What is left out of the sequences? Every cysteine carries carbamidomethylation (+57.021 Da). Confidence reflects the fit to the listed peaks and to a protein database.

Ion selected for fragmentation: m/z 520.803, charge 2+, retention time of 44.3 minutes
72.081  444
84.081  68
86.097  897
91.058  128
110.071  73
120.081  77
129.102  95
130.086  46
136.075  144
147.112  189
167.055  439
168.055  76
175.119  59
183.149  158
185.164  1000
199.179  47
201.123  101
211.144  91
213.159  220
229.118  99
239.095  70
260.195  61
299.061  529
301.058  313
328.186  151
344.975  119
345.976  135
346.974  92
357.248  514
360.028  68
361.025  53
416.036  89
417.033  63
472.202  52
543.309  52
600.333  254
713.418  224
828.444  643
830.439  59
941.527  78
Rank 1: VIDLGGEPIK 0.99
Mods: none
Share of listed intensity explained: 67%
Neutral mass: 1039.591 Da
Peptide ends: one end was not made by the enzyme
Stretches of unproven order: G6-E7
Peak annotations: 72.081: immonium V, 84.081: immonium K-NH3, 86.097: immonium L/I, 129.102: y1-H2O, 130.086: y1-NH3, 147.112: y1, 183.149: internal PI-CO, 185.164: a2, 201.123: internal ID-CO, 211.144: internal PI, 213.159: b2, 229.118: internal ID, 260.195: y2, 328.186: b3, 357.248: y3, 543.309: y5, 600.333: y6, 713.418: y7, 828.444: y8, 941.527: y9

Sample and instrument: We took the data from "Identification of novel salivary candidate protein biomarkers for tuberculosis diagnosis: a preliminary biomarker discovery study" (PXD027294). The sample originates from Homo sapiens. Conditions of this sample: material: saliva. The protein sample was treated with trypsin for digestion. Instrument = Q Exactive; fragmentation = HCD.